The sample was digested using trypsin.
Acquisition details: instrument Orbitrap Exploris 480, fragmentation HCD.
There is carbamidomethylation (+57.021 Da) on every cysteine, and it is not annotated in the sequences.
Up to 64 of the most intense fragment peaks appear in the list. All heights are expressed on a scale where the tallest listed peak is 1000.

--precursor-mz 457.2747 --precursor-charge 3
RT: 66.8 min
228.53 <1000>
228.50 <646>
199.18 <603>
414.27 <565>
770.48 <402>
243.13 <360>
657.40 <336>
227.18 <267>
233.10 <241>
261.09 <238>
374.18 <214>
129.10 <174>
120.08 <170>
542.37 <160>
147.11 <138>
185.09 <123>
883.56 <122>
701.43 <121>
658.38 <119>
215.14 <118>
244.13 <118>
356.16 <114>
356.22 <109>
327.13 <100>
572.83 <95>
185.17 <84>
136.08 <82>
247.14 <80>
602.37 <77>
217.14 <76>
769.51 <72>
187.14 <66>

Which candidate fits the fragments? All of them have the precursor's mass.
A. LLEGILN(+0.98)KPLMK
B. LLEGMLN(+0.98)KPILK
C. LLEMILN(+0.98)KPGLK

(C)
Matching b and y ions: 3 for A, 4 for B and 8 for C.

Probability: 0.99
Matched peaks:
mz,ion
129.10,y1-18
147.11,y1
199.18,a2
227.18,b2
356.16,int LEM-18
356.22,b3
374.18,int LEM
414.27,y4
542.37,y5
657.40,y6
770.48,y7
883.56,y8